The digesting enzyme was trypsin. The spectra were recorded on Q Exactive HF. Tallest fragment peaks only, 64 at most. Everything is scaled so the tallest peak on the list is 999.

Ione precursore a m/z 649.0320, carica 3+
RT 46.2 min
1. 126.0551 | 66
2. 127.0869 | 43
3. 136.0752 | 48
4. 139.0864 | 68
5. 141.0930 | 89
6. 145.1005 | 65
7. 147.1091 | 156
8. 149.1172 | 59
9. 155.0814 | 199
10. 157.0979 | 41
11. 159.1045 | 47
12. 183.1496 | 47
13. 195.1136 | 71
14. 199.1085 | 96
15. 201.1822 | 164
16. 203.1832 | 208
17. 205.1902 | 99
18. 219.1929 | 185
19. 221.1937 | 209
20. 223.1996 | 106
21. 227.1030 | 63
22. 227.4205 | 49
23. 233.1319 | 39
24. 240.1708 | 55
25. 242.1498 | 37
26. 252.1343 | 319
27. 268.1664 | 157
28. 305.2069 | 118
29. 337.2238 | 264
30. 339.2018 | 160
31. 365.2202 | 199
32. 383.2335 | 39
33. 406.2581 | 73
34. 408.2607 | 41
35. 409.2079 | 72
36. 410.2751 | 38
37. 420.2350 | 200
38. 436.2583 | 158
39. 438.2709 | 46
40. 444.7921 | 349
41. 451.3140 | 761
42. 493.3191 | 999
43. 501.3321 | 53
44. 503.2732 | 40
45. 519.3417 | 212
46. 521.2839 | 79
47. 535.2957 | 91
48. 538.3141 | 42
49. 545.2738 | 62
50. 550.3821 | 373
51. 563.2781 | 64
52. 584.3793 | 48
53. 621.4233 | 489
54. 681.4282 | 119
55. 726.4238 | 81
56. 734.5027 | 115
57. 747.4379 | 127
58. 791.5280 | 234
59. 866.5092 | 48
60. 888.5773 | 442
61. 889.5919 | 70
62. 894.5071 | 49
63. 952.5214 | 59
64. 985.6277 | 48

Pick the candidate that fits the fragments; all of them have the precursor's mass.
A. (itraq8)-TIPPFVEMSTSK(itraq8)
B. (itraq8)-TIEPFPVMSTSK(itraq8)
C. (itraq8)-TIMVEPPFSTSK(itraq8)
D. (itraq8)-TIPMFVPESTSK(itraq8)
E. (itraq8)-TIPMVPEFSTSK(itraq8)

It is D, (itraq8)-TIPMFVPESTSK(itraq8).

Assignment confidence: 0.99
Assigned peaks: 451.3140 y1, 726.4238 y4, 952.5214 y6, 406.2581 b1, 519.3417 b2, 747.4379 b4, 894.5071 b5, 501.3321 b2-H2O, 866.5092 a5